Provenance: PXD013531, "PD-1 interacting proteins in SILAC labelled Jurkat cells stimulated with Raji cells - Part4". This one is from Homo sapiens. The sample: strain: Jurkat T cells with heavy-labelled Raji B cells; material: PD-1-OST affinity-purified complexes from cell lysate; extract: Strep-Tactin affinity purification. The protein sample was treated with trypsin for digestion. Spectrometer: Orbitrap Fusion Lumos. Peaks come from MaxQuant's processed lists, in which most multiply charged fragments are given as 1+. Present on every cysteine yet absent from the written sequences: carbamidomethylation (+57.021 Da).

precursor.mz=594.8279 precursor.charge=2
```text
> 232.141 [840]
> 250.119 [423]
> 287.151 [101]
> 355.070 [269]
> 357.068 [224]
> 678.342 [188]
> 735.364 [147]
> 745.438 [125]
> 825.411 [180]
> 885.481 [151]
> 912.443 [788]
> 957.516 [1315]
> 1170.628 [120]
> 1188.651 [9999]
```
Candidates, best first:
1. FRVTQLPN(+0.98)GR (prob. 0.90)
PTMs: deamidation on N8; Elemental formula: C52H85N17O15; Calculated monoisotopic mass: 1187.6411 Da; Precursor mass error: +0.1 ppm; Matched intensity: 84%; Cleavages seen: 3 of 9; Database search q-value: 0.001; Species: Homo sapiens; Observed mass: 1187.641 Da
Peak identities: precursor at 1188.651 | b8 at 957.516 | y2 at 232.141 | y8 at 885.481 | b6 at 745.438 | b2-NH3 at 287.151